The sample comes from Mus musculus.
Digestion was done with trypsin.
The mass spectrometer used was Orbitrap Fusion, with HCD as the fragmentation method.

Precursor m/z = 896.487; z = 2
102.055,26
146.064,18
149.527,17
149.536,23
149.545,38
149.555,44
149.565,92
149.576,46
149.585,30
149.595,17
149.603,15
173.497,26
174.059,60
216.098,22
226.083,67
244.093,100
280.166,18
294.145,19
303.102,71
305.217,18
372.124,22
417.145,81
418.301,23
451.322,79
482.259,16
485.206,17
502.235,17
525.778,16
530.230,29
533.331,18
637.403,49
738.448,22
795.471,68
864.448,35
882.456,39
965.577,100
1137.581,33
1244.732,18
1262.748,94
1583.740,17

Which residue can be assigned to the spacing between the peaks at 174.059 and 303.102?
gap=129.043; residue=glutamate (E); residue mass=129.043

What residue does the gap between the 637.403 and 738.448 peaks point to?
With a residue mass of 101.048, threonine (T) matches the gap of 101.045.

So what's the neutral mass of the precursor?
1790.959 Da; that is (m/z − 1.00728) times 2.

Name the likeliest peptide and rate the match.
(ac)-MENIPTVGLGTWK(tmtpro)
Match confidence: secure, 99%

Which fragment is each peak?
244.093 (internal EN), 965.577 (y6), 1262.748 (y9), 417.145 (b3), 451.322 (y1), 303.102 (b2), 795.471 (y4), 226.083 (internal EN-H2O), 174.059 (b1), 637.403 (y2), 530.230 (b4), 102.055 (Imm-E), 738.448 (y3), 216.098 (internal EN-CO), 305.217 (tag ion), 1244.732 (y9-H2O), 146.064 (a1), 502.235 (a4)

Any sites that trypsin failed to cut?
None present.